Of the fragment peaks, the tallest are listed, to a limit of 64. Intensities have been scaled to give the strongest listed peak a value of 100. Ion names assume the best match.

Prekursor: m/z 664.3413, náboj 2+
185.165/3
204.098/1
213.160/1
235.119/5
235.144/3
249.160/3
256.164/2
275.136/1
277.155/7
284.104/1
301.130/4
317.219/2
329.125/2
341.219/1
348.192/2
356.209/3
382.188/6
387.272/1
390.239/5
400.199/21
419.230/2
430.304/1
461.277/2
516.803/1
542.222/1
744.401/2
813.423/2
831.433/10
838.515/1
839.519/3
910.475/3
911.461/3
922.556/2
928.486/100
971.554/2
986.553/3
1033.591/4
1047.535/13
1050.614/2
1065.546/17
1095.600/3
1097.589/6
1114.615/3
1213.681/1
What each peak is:
185.17: internal LV-28
213.16: internal LV
235.12: internal HP
235.14: a2
301.13: internal YH
382.19: b3-18
387.27: y3
400.20: b3
542.22: internal PSNNE
744.40: y6
813.42: y7-18
831.43: y7
910.48: y8-18
911.46: y8-17
928.49: y8
1047.54: y9-18
1065.55: y9
Top hit: VYHPSNNELVR
Assignment confidence: 99%
PTMs: none
Molecular formula: C58H90N18O18
Calculated monoisotopic mass: 1326.6680 Da
Precursor mass error: -0.0 ppm
Share of listed intensity explained: 75%
Protein: Small ribosomal subunit protein eS8A (RPS8A, P0CX39)
Position in protein: 82-92
Observed mass: 1326.668 Da
Termini: one end was not made by the enzyme
Residues the ladder does not order: V1-Y2, N6-E8, L9-R11

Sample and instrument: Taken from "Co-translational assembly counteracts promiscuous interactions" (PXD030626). Origin (species): Saccharomyces cerevisiae. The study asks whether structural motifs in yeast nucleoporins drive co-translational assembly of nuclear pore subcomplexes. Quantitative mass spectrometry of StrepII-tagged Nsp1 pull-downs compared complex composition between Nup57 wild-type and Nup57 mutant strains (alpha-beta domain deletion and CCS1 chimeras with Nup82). Recorded for this sample: material: affinity pull-down eluate. The enzyme used for digestion was trypsin. Mass spectrometer used: Orbitrap Fusion Lumos. Charge deconvolution was applied to those fragments whose charge was readable.